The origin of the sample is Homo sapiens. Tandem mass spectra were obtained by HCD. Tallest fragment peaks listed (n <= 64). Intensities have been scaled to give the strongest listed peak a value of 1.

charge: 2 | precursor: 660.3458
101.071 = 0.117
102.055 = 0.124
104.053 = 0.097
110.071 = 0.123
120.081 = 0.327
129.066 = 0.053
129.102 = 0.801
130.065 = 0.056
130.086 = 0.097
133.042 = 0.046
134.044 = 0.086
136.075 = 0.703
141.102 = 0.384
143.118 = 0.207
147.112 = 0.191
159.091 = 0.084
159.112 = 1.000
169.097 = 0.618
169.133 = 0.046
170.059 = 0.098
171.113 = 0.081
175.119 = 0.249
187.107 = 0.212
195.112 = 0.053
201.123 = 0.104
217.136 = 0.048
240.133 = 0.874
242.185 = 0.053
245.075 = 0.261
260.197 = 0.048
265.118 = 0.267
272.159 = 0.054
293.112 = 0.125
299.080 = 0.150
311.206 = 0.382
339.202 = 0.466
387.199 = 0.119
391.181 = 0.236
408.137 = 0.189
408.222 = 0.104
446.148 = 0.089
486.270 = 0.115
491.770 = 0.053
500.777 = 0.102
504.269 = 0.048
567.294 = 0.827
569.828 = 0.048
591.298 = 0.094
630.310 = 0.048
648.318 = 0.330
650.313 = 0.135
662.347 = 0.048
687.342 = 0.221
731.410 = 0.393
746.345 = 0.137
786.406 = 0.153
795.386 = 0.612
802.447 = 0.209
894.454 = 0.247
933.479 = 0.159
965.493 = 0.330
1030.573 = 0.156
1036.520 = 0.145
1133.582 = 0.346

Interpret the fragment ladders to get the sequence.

The 2+ precursor at m/z 660.3458 corresponds to a neutral mass of 1318.677 Da.

The y series is read from the C-terminus and starts from water plus a proton (19.018):
y1 134.044: +115.026 = D
y3 391.181: +257.137 = a mass that would fit E + K, or R + T
y4 504.269: +113.088 = L/I
y5 591.298: +87.029 = S
y6 648.318: +57.020 = G
y7 795.386: +147.068 = F
y8 894.454: +99.068 = V
y9 965.493: +71.039 = A
y10 1036.520: +71.027 = A
y11 1133.582: +97.062 = P
Step from the last y ion to MH+: 186.10 = a mass that would fit S + V

These steps get as far as {186.10}PAAVFGSL{257.137}D, leaving the gaps open. I and L are not distinguished.

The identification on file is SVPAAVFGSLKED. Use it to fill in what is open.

The gap of 186.10 is SV, calculated 186.100.
The gap of 257.137 is KE, calculated 257.138.
Total: 1318.677 Da calculated, 1318.677 Da from the precursor.

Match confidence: 99%
Annotation: y1 (134.044), y3 (391.181), y4 (504.269), y5 (591.298), y6 (648.318), y7 (795.386), y8 (894.454), y9 (965.493), y10 (1036.520), y11 (1133.582), y11++ (567.294), b2 (187.107), y2-H2O (245.075), y6-H2O (630.310), b2-H2O (169.097), b5-H2O (408.222), a2 (159.112), int. AV-CO (143.118), int. AV (171.113), int. SL (201.123), int. PAA (240.133), int. LK (242.185), int. VPAA (339.202), int. PAAVF (486.270), imm E (102.055), imm F (120.081)